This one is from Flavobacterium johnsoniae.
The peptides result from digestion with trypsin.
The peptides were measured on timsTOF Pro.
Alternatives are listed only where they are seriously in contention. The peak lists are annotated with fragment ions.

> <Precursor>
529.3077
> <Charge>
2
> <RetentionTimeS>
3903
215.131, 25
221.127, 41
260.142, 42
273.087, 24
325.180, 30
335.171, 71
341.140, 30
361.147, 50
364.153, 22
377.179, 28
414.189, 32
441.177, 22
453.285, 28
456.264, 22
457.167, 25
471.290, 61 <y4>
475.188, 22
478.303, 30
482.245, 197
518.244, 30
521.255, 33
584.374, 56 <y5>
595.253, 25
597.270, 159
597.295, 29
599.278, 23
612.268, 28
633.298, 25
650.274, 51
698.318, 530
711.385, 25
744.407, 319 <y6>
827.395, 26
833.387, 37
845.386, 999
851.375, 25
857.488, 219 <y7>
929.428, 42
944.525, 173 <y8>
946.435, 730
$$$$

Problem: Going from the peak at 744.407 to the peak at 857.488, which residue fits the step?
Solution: That is a gap of 113.081, so it matches leucine or isoleucine (L/I) (residue mass 113.084).

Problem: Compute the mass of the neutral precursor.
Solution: Using (m/z − 1.00728) × 2, the mass is 1056.601 Da.

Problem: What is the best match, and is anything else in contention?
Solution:
#1 ISIC[Carbamidomethyl]LPINK: 99%
Probable second peptide in the scan: ITFTDFGMK (2+, m/z 530.26): 335.171 [y3], 482.245 [y4], 597.270 [y5], 698.318 [y6], 845.386 [y7], 946.435 [y8]